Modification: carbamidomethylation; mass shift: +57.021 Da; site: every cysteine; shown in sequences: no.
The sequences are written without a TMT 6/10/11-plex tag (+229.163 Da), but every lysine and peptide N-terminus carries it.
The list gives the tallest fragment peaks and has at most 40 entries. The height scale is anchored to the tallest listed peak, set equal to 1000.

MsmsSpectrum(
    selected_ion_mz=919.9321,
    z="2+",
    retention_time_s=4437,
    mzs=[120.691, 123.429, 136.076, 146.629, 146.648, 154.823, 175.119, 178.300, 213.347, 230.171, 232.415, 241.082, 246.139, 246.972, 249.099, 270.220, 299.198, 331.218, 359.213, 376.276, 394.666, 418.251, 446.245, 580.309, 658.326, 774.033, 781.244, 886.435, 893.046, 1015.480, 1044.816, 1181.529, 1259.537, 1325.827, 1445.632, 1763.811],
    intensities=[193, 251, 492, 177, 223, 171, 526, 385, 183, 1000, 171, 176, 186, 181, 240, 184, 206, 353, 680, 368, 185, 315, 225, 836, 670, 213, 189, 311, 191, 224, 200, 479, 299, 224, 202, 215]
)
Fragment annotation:
* 175.119 = y1
* 580.309 = y4
* 1181.529 = y9
* 359.213 = b1
* 446.245 = b2
* 658.326 = b4
* 886.435 = b6
* 1015.480 = b7
* 331.218 = a1
* 418.251 = a2
* 136.076 = Y immonium
* 230.171 = intact tag
Candidate peptides: {"ESPDVEEEDLYER": "99%"}
Calculated mass: 1837.8421 Da
Backbone bonds with an ion: 7 of 12
Neutral mass: 1837.850 Da
Stretches of unproven order: P3-D4, V5-E6, E8-D9, L10-E12

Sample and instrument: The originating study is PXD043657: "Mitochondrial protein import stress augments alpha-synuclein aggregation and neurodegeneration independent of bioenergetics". Sample organism: Mus musculus. Conditions of this sample: material: spinal cord, Triton X-100 insoluble fraction; extract: 0.5% Triton X-100 insoluble fraction. Digestion: trypsin. Measurements were performed with Orbitrap Fusion Lumos as the instrument.